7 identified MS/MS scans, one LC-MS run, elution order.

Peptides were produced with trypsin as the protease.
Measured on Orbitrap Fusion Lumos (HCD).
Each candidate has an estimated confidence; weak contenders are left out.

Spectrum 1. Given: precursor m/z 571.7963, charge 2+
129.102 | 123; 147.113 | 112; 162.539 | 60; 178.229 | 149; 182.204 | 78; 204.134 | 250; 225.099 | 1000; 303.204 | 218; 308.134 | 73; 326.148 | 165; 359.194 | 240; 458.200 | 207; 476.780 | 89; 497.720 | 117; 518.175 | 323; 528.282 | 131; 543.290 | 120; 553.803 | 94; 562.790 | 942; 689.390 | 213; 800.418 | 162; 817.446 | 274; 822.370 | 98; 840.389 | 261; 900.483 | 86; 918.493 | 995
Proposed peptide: SHTQGSLEVGK, 99%
Precursor mass error: +4.6 ppm | Explained intensity: 78% | Residues whose order the peaks leave open: G5-E8
Fragment ions:
129.102 | 123 <y(1)-18>; 147.113 | 112 <y(1)>; 162.539 | 60 <?>; 178.229 | 149 <?>; 182.204 | 78 <?>; 204.134 | 250 <y(2)>; 225.099 | 1000 <b(2)>; 303.204 | 218 <y(3)>; 308.134 | 73 <b(3)-18>; 326.148 | 165 <b(3)>; 359.194 | 240 <?>; 458.200 | 207 <?>; 476.780 | 89 <?>; 497.720 | 117 <?>; 518.175 | 323 <?>; 528.282 | 131 <y(10)(2+)>; 543.290 | 120 <?>; 553.803 | 94 <?>; 562.790 | 942 <precursor-18(2+)>; 689.390 | 213 <y(7)>; 800.418 | 162 <y(8)-17>; 817.446 | 274 <y(8)>; 822.370 | 98 <b(8)-18>; 840.389 | 261 <b(8)>; 900.483 | 86 <y(9)-18>; 918.493 | 995 <y(9)>

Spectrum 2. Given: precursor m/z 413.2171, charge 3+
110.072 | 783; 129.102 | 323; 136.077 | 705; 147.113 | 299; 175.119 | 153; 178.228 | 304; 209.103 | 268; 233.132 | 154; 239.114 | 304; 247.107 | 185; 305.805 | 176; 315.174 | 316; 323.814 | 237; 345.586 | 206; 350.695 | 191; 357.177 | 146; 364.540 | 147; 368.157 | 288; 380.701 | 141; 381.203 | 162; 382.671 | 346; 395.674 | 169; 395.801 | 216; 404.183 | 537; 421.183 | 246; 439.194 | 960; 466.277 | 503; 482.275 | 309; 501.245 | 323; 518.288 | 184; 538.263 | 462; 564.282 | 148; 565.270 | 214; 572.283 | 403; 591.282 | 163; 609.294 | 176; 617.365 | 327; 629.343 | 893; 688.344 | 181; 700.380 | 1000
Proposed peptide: HTEAVAYYRK, 99%
Precursor mass error: +3.5 ppm | Explained intensity: 57% | Residues whose order the peaks leave open: H1-T2, Y8-R9
Fragment ions:
110.072 | 783 <imm(H)>; 129.102 | 323 <y(1)-18>; 136.077 | 705 <imm(Y)>; 147.113 | 299 <y(1)>; 175.119 | 153 <?>; 178.228 | 304 <?>; 209.103 | 268 <?>; 233.132 | 154 <?>; 239.114 | 304 <b(2)>; 247.107 | 185 <?>; 305.805 | 176 <?>; 315.174 | 316 <y(4)(2+)>; 323.814 | 237 <?>; 345.586 | 206 <?>; 350.695 | 191 <y(5)(2+)>; 357.177 | 146 <?>; 364.540 | 147 <?>; 368.157 | 288 <b(3)>; 380.701 | 141 <?>; 381.203 | 162 <?>; 382.671 | 346 <?>; 395.674 | 169 <?>; 395.801 | 216 <?>; 404.183 | 537 <?>; 421.183 | 246 <b(4)-18>; 439.194 | 960 <b(4)>; 466.277 | 503 <y(3)>; 482.275 | 309 <?>; 501.245 | 323 <?>; 518.288 | 184 <?>; 538.263 | 462 <b(5)>; 564.282 | 148 <?>; 565.270 | 214 <?>; 572.283 | 403 <?>; 591.282 | 163 <b(6)-18>; 609.294 | 176 <b(6)>; 617.365 | 327 <?>; 629.343 | 893 <y(4)>; 688.344 | 181 <?>; 700.380 | 1000 <y(5)>

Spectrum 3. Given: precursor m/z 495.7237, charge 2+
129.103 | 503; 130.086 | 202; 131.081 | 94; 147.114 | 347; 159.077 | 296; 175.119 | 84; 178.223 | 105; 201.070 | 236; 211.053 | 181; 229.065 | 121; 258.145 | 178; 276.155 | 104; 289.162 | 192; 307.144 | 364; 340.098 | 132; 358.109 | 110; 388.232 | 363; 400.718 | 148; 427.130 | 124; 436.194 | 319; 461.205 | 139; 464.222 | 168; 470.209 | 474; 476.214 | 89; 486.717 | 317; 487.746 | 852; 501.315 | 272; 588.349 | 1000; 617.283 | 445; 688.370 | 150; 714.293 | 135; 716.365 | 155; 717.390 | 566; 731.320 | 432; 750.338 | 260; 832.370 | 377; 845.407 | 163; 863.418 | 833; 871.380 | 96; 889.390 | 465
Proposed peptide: TGTNFYC[+57.0215]K, 99%
Precursor mass error: +5.2 ppm | Explained intensity: 42% | Residues whose order the peaks leave open: none
Fragment ions:
129.103 | 503 <y(1)-18>; 130.086 | 202 <y(1)-17>; 131.081 | 94 <a(2)>; 147.114 | 347 <y(1)>; 159.077 | 296 <b(2)>; 175.119 | 84 <?>; 178.223 | 105 <?>; 201.070 | 236 <?>; 211.053 | 181 <?>; 229.065 | 121 <?>; 258.145 | 178 <?>; 276.155 | 104 <?>; 289.162 | 192 <?>; 307.144 | 364 <y(2)>; 340.098 | 132 <?>; 358.109 | 110 <?>; 388.232 | 363 <?>; 400.718 | 148 <?>; 427.130 | 124 <?>; 436.194 | 319 <y(7)-18(2+)>; 461.205 | 139 <?>; 464.222 | 168 <?>; 470.209 | 474 <y(3)>; 476.214 | 89 <?>; 486.717 | 317 <precursor-18(2+)>; 487.746 | 852 <?>; 501.315 | 272 <?>; 588.349 | 1000 <?>; 617.283 | 445 <y(4)>; 688.370 | 150 <?>; 714.293 | 135 <y(5)-17>; 716.365 | 155 <?>; 717.390 | 566 <?>; 731.320 | 432 <y(5)>; 750.338 | 260 <?>; 832.370 | 377 <y(6)>; 845.407 | 163 <?>; 863.418 | 833 <?>; 871.380 | 96 <y(7)-18>; 889.390 | 465 <y(7)>

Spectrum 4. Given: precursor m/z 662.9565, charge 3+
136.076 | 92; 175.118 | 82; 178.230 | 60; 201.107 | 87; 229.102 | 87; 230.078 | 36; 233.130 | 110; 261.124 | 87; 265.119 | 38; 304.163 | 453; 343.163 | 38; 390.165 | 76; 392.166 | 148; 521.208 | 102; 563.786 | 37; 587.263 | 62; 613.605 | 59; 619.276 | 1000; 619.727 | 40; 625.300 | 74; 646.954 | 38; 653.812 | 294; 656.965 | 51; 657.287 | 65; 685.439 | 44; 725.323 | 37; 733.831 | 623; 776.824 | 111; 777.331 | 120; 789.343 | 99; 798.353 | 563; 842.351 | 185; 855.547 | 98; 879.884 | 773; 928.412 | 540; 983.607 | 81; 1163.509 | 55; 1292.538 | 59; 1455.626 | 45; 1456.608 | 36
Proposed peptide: MPYEC[+57.0215]GSSLGVC[+57.0215]ARDER, 99%
Precursor mass error: +4.2 ppm | Explained intensity: 82% | Residues whose order the peaks leave open: S7-D15
Fragment ions:
136.076 | 92 <imm(Y)>; 175.118 | 82 <y(1)>; 178.230 | 60 <?>; 201.107 | 87 <a(2)>; 229.102 | 87 <b(2)>; 230.078 | 36 <?>; 233.130 | 110 <internal PY-28>; 261.124 | 87 <internal PY>; 265.119 | 38 <?>; 304.163 | 453 <y(2)>; 343.163 | 38 <?>; 390.165 | 76 <internal PYE>; 392.166 | 148 <b(3)>; 521.208 | 102 <b(4)>; 563.786 | 37 <?>; 587.263 | 62 <?>; 613.605 | 59 <?>; 619.276 | 1000 <y(16)(3+)>; 619.727 | 40 <?>; 625.300 | 74 <y(11)(2+)>; 646.954 | 38 <?>; 653.812 | 294 <y(12)(2+)>; 656.965 | 51 <?>; 657.287 | 65 <precursor-17(3+)>; 685.439 | 44 <?>; 725.323 | 37 <y(13)-17(2+)>; 733.831 | 623 <y(13)(2+)>; 776.824 | 111 <?>; 777.331 | 120 <?>; 789.343 | 99 <?>; 798.353 | 563 <y(14)(2+)>; 842.351 | 185 <b(15)(2+)>; 855.547 | 98 <?>; 879.884 | 773 <y(15)(2+)>; 928.412 | 540 <y(16)(2+)>; 983.607 | 81 <?>; 1163.509 | 55 <?>; 1292.538 | 59 <?>; 1455.626 | 45 <?>; 1456.608 | 36 <?>

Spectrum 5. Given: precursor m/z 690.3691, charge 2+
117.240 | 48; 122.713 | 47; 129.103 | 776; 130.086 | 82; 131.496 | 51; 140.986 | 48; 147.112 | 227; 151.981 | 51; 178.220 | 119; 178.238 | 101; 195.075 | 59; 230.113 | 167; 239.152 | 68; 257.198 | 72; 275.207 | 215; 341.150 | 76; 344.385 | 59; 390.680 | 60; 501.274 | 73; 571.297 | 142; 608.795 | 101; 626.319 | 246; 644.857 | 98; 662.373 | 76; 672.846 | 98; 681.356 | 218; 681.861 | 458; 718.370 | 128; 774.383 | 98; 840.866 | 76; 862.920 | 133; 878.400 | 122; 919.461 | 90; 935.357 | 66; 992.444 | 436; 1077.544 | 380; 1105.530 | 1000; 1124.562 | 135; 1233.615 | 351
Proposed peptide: VRWEFC[+57.0215]NLKK, 99%
Precursor mass error: +4.1 ppm | Explained intensity: 67% | Residues whose order the peaks leave open: V1-R2, W3-E4
Fragment ions:
117.240 | 48 <?>; 122.713 | 47 <?>; 129.103 | 776 <y(1)-18>; 130.086 | 82 <y(1)-17>; 131.496 | 51 <?>; 140.986 | 48 <?>; 147.112 | 227 <y(1)>; 151.981 | 51 <?>; 178.220 | 119 <?>; 178.238 | 101 <?>; 195.075 | 59 <?>; 230.113 | 167 <?>; 239.152 | 68 <b(2)-17>; 257.198 | 72 <y(2)-18>; 275.207 | 215 <y(2)>; 341.150 | 76 <?>; 344.385 | 59 <?>; 390.680 | 60 <?>; 501.274 | 73 <?>; 571.297 | 142 <b(4)>; 608.795 | 101 <b(9)-17(2+)>; 626.319 | 246 <?>; 644.857 | 98 <?>; 662.373 | 76 <y(5)>; 672.846 | 98 <?>; 681.356 | 218 <precursor-18(2+)>; 681.861 | 458 <precursor-17(2+)>; 718.370 | 128 <b(5)>; 774.383 | 98 <?>; 840.866 | 76 <?>; 862.920 | 133 <?>; 878.400 | 122 <b(6)>; 919.461 | 90 <?>; 935.357 | 66 <?>; 992.444 | 436 <b(7)>; 1077.544 | 380 <?>; 1105.530 | 1000 <b(8)>; 1124.562 | 135 <y(8)>; 1233.615 | 351 <b(9)>

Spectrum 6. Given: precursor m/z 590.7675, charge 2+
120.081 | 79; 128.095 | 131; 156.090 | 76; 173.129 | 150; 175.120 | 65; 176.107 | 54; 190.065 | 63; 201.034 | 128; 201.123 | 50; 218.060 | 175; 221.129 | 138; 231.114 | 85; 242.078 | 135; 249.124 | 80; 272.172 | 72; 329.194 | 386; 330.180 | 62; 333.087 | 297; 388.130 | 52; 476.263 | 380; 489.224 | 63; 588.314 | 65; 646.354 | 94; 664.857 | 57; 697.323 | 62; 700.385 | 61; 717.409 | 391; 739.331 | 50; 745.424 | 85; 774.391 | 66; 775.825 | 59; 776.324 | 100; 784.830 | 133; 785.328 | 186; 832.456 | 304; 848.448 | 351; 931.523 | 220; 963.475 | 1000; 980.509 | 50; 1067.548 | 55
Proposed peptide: GC[+57.0215]DMQLFGPR, 99%
Precursor mass error: +3.3 ppm | Explained intensity: 54% | Residues whose order the peaks leave open: G1-C2, Q5-L6
Fragment ions:
120.081 | 79 <imm(F)>; 128.095 | 131 <?>; 156.090 | 76 <?>; 173.129 | 150 <?>; 175.120 | 65 <y(1)>; 176.107 | 54 <?>; 190.065 | 63 <a(2)>; 201.034 | 128 <?>; 201.123 | 50 <?>; 218.060 | 175 <b(2)>; 221.129 | 138 <?>; 231.114 | 85 <?>; 242.078 | 135 <?>; 249.124 | 80 <?>; 272.172 | 72 <y(2)>; 329.194 | 386 <y(3)>; 330.180 | 62 <?>; 333.087 | 297 <b(3)>; 388.130 | 52 <?>; 476.263 | 380 <y(4)>; 489.224 | 63 <?>; 588.314 | 65 <?>; 646.354 | 94 <?>; 664.857 | 57 <?>; 697.323 | 62 <?>; 700.385 | 61 <y(6)-17>; 717.409 | 391 <y(6)>; 739.331 | 50 <?>; 745.424 | 85 <?>; 774.391 | 66 <?>; 775.825 | 59 <?>; 776.324 | 100 <?>; 784.830 | 133 <?>; 785.328 | 186 <?>; 832.456 | 304 <?>; 848.448 | 351 <y(7)>; 931.523 | 220 <?>; 963.475 | 1000 <y(8)>; 980.509 | 50 <?>; 1067.548 | 55 <?>

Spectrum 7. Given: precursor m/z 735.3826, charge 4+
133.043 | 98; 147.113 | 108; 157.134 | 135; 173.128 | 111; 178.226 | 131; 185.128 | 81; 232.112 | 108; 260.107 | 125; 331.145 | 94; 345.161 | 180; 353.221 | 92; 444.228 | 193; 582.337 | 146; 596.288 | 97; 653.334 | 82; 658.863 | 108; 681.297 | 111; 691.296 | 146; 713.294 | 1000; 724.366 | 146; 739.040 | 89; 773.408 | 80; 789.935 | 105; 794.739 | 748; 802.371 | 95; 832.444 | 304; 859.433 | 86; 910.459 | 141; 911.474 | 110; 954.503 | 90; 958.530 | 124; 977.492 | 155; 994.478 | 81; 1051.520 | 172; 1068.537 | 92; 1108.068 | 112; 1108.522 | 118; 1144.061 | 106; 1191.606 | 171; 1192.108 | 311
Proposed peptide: IAC[+57.0215]VLPALM[+15.9949]DGIQSHPHKPFYTIGEK, 90%
Precursor mass error: +4.5 ppm | Explained intensity: 44% | Residues whose order the peaks leave open: I1-A2, P6-M9, D10-H15, P16-K18, P19-E25
Fragment ions:
133.043 | 98 <imm(C(cam))>; 147.113 | 108 <y(1)>; 157.134 | 135 <a(2)>; 173.128 | 111 <?>; 178.226 | 131 <?>; 185.128 | 81 <b(2)>; 232.112 | 108 <?>; 260.107 | 125 <?>; 331.145 | 94 <internal AC[+57.0215]V>; 345.161 | 180 <b(3)>; 353.221 | 92 <?>; 444.228 | 193 <b(4)>; 582.337 | 146 <?>; 596.288 | 97 <?>; 653.334 | 82 <?>; 658.863 | 108 <y(11)(2+)>; 681.297 | 111 <?>; 691.296 | 146 <?>; 713.294 | 1000 <?>; 724.366 | 146 <?>; 739.040 | 89 <?>; 773.408 | 80 <?>; 789.935 | 105 <?>; 794.739 | 748 <y(21)(3+)>; 802.371 | 95 <?>; 832.444 | 304 <y(22)(3+)>; 859.433 | 86 <?>; 910.459 | 141 <?>; 911.474 | 110 <y(16)-17(2+)>; 954.503 | 90 <y(8)>; 958.530 | 124 <?>; 977.492 | 155 <y(17)(2+)>; 994.478 | 81 <?>; 1051.520 | 172 <?>; 1068.537 | 92 <?>; 1108.068 | 112 <?>; 1108.522 | 118 <?>; 1144.061 | 106 <?>; 1191.606 | 171 <y(21)(2+)>; 1192.108 | 311 <y(21)(2+) M+1>